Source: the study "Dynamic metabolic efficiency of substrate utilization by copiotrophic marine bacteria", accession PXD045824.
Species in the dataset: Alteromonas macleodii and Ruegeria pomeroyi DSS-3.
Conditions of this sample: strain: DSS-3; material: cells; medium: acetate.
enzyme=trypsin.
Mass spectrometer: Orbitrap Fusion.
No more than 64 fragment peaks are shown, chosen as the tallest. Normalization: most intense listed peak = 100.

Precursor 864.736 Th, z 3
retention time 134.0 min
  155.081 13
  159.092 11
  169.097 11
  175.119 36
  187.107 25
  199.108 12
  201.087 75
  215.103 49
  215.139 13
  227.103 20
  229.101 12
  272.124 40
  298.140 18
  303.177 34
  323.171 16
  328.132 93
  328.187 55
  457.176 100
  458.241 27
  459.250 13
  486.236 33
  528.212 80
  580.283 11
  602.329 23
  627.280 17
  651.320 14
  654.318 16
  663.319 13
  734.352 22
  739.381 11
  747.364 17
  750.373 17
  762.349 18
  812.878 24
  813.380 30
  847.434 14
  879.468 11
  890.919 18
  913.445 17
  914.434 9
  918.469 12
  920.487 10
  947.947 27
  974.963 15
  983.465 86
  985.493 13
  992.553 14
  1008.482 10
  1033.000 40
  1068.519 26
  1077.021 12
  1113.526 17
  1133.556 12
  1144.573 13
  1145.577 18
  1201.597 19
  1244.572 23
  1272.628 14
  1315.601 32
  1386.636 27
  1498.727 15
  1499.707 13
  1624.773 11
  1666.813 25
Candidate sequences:
1. C(+39.99)LAEAVANGVTHAAMEASSHGLEQR (70%)
Observed mass: 2591.186 Da
Fragment annotation:
175.119  y1
201.087  int AE
229.101  a2
272.124  int AEA
303.177  y2
328.132  b3
457.176  b4
528.212  b5
602.329  y5
627.280  b6
739.381  y6
762.349  y14 2+
812.878  y15 2+
813.380  y15 2+ M+1
890.919  y17 2+
913.445  y8
947.947  y18 2+
974.963  y19-NH3 2+
983.465  y19 2+
1033.000  y20 2+
1068.519  y21 2+
1113.526  y10
1244.572  y11
1315.601  y12
1386.636  y13
1624.773  y15